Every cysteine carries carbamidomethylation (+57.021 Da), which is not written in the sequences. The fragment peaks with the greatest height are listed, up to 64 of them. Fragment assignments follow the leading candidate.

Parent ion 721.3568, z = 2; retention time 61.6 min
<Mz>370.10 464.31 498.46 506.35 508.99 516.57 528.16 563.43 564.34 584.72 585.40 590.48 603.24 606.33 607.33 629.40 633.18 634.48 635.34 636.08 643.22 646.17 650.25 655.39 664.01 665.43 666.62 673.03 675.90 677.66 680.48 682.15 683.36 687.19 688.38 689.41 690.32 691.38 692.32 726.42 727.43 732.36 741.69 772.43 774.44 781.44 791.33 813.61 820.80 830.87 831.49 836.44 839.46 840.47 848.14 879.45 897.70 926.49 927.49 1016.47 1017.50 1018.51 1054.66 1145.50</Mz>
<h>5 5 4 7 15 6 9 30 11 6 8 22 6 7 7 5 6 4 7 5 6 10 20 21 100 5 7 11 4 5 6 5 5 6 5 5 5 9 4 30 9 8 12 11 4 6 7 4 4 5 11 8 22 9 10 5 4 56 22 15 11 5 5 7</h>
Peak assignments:
mz,ion
506.35,y_4
563.43,y_5
726.42,y_6
839.46,y_7
926.49,y_8
1054.66,y_9
528.16,y_9²⁺
603.24,b_7
879.45,b_9
590.48,b_12²⁺
370.10,b_5-H2O
664.01,y_13²⁺ or b_13²⁺
564.34,y_5 M+1
727.43,y_6 M+1
840.47,y_7 M+1
927.49,y_8 M+1
Plausible peptides:
1. DGTGGKSIYGSRFP (confidence 99%)
Elemental formula: C63H96N18O21
Precursor error: -0.5 ppm
Intensity explained: 49%
Bond coverage: 7 of 13
From protein: Peptidyl-prolyl cis-trans isomerase B (cyp4, O94273)
Protein positions: 94-107
Taxon: Schizosaccharomyces pombe
Stretches of unproven order: D1-G5, S11-R12, F13-P14

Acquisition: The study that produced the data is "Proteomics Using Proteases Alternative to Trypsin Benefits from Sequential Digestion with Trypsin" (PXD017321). The sample was sourced from Schizosaccharomyces pombe OY26. Recorded for this sample: strain: oy26; material: whole cell lysate; extract: in-gel digest with AspN. The sample was digested using Asp-N. Setup: LTQ Orbitrap Elite, CID. MS2 resolution: low (0.5 m/z tolerance).